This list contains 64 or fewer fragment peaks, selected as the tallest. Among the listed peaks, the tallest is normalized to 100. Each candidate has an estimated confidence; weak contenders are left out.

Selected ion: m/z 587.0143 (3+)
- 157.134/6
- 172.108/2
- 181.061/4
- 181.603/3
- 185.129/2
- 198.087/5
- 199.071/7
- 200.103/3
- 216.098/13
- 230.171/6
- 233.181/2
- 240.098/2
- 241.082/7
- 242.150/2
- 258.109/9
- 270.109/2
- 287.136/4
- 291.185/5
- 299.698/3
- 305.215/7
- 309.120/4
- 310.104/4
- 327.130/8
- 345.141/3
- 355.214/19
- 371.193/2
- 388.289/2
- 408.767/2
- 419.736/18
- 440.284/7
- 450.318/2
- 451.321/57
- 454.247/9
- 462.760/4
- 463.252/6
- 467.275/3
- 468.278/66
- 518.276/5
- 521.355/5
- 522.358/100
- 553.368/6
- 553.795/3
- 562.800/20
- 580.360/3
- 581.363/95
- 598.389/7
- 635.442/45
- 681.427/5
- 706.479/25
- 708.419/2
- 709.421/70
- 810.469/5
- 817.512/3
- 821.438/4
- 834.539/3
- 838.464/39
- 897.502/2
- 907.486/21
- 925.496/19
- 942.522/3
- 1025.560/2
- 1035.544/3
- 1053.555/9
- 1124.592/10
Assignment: [+304.2071]-YIASAGADALAK[+304.2071] - firm
Modified residues: a TMTpro tag on the N-terminus and a TMTpro tag on K12 | Monoisotopic mass: 1758.0173 Da | Cleavages seen: 7 of 11 | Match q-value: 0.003 | Neutral mass: 1758.021 Da | Order not shown by the fragments: A3-A5, G6-D8
Peaks accounted for:
* 451.321 = y1
* 522.358 = y2
* 635.442 = y3
* 706.479 = y4
* 468.278 = b1
* 581.363 = b2
* 810.469 = b5
* 1053.555 = b8
* 1124.592 = b9
* 1035.544 = b8-H2O
* 440.284 = a1
* 553.368 = a2
* 1025.560 = a8
* 157.134 = int(IA-CO)
* 185.129 = int(IA)
* 198.087 = int(SAG-H2O)
* 200.103 = int(AGA)
* 216.098 = int(SAG)
* 258.109 = int(ADA)
* 287.136 = int(ASAG)
* 371.193 = int(ADAL)
* 305.215 = cleaved tag

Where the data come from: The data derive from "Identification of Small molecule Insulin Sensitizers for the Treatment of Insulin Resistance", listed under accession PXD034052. The sample is from Mus musculus. Experimental condition: multiplex: pooled TMTpro-16plex channels of mixed experimental conditions. enzyme=trypsin. Data were collected with HCD fragmentation on Orbitrap Eclipse.